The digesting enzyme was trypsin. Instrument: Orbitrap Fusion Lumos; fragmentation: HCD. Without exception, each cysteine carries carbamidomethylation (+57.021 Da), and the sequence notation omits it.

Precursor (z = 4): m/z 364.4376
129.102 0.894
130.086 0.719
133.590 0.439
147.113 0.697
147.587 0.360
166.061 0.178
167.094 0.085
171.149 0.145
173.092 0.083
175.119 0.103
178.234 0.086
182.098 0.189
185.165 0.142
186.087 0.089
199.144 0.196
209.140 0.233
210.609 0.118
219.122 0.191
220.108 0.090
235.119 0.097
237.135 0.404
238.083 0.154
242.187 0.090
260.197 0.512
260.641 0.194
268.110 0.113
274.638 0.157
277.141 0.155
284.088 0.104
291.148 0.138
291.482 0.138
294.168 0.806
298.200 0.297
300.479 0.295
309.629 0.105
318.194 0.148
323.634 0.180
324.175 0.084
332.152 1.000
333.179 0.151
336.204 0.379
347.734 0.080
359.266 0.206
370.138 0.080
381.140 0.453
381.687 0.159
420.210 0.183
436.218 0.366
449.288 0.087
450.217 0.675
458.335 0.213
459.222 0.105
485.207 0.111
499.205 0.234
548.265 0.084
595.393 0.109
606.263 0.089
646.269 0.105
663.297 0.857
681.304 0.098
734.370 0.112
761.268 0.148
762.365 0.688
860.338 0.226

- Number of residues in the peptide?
  Number of residues: 12.

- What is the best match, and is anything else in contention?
  1. RHS(ph)GQDVHVVLK (99%)

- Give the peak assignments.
  332.152 is b6-H3PO4^2 | 129.102 is y1-H2O | 663.297 is b6-H3PO4 | 294.168 is b2 | 130.086 is y1-NH3 | 147.113 is y1 | 762.365 is b7-H3PO4 | 450.217 is b8-H3PO4^2 | 260.197 is y2 | 381.140 is b6^2 | 237.135 is int(VH) | 336.204 is int(VHV) | 147.587 is b2^2 | 298.200 is y5^2 | 499.205 is b8^2 | 209.140 is int(VH-CO) | 860.338 is b7 | 458.335 is y4 | 359.266 is y3 | 199.144 is int(VV) | 182.098 is b3-H3PO4^2 | 420.210 is b4-H3PO4 | 381.687 is b7-H3PO4^2 | 274.638 is b5-H3PO4^2 | 277.141 is b2-NH3 | 761.268 is b6 | 171.149 is int(VV-CO) | 291.148 is y10^4 | 210.609 is b4-H3PO4^2 | 595.393 is y5 | 242.187 is y2-H2O | 186.087 is int(GQ) | 449.288 is int(HVVL) | 548.265 is b5-H3PO4 | 347.734 is y6^2